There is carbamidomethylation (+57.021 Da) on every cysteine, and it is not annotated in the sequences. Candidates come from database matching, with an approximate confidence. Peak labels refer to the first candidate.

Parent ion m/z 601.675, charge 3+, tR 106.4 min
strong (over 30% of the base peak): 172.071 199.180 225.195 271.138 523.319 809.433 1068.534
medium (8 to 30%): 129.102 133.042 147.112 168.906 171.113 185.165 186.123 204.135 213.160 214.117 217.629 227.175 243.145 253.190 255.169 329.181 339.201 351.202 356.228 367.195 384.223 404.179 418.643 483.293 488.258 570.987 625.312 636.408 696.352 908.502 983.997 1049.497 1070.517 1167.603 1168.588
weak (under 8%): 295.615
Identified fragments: 147.112 (y1) | 204.135 (y2) | 351.202 (y3) | 488.258 (y4) | 625.312 (y5) | 696.352 (y6) | 809.433 (y7) | 908.502 (y8) | 1068.534 (y9) | 1167.603 (y10) | 253.190 (b2) | 523.319 (b5) | 636.408 (b6) | 129.102 (y1-18) | 186.123 (y2-18) | 225.195 (a2) | 171.113 (LG internal) | 172.071 (GN internal) | 185.165 (VL-28 internal) | 213.160 (VL internal) | 214.117 (NV internal) | 271.138 (GNV internal) | 384.223 (LGNV internal) | 133.042 (imm. C(cam))
Possible peptides:
#1 [+26.0157]-LLGNVLVCVLAHHFGK: 85%
#2 none of these: 15%
Intensity explained: 72%
Bonds covered: 12 of 15
From protein: Hemoglobin subunit beta (HBB, P68871)
Residues: 106-121
Precursor neutral mass: 1802.003 Da
Residues whose order the peaks leave open: L1-L2, G3-V5

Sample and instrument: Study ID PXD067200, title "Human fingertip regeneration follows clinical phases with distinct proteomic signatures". The sample derives from Homo sapiens. Sample details: material: wound fluid; clinical group: fingertip amputation wound; treatment: silicone finger cap. The enzyme used for digestion was trypsin. The measurements were made on Q Exactive HF.